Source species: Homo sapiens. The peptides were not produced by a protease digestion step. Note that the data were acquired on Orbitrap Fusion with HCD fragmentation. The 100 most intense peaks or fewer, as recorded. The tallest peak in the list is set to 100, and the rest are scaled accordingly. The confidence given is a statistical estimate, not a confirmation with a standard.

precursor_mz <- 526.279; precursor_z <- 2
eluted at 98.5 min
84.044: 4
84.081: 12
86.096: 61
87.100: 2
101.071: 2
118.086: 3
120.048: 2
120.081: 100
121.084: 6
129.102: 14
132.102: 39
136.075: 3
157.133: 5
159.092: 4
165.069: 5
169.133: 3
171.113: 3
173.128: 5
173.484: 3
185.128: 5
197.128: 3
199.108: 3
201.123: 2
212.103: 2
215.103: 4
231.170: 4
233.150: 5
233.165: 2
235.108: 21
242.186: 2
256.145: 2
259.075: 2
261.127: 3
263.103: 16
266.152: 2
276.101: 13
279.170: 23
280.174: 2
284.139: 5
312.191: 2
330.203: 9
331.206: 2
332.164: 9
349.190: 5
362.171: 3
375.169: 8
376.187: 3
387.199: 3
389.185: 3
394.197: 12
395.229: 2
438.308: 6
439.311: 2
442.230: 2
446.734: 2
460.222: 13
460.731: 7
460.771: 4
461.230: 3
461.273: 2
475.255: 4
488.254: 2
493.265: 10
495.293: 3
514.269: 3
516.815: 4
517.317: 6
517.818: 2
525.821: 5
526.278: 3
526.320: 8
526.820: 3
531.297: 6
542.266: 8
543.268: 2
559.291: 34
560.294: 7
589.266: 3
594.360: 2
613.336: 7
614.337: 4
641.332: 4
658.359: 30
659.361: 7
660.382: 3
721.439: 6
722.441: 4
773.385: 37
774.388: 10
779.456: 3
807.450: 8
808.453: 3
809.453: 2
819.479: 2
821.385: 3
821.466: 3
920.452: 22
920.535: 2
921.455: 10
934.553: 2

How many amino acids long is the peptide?
Its length is 9 residues.

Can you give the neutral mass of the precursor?
Take the m/z, subtract 1.00728, multiply what remains by 2, and you get 1050.543 Da.

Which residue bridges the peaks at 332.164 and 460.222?
With a residue mass of 128.059, glutamine (Q) matches the gap of 128.058.

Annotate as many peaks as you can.
120.081 immonium F; 86.096 immonium L/I; 132.102 y1; 773.385 b7; 559.291 b5; 658.359 b6; 279.170 y2; 920.452 b8; 235.108 int(DF-CO); 263.103 int(DF); 276.101 int(M(+15.99)Q); 460.222 b4; 394.197 y3; 493.265 y4; 774.388 b7 isotope; 921.455 b8 isotope; 332.164 b3; 375.169 int(M(+15.99)QV); 542.266 b5-NH3; 560.294 b5 isotope; 659.361 b6 isotope; 531.297 a5; 121.084 immonium F isotope; 185.128 b2; 157.133 a2; 475.255 y4-H2O; 641.332 b6-NH3; 84.044 immonium Q-NH3; 215.103 int(VD); 461.230 b4 isotope; 526.278 prec++; 376.187 y3-H2O; 261.127 int(LM(+15.99)); 362.171 int(VDF); 495.293 b5-CH4SO; 389.185 int(LM(+15.99)Q); 87.100 immonium L/I isotope; 442.230 int(QVVD); 594.360 b6-CH4SO; 543.268 b5-NH3 isotope; 280.174 y2 isotope; 101.071 immonium Q; 488.254 int(LM(+15.99)QV)

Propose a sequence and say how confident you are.
* ALM(+15.99)QVVDFL | 99%
Probable co-eluting peptide: KLPVPWPTL/2 at m/z 525.82, with 233.150 y2; 242.186 b2; 330.203 y3; 438.308 b4; 613.336 y5; 721.439 b6; 809.453 y7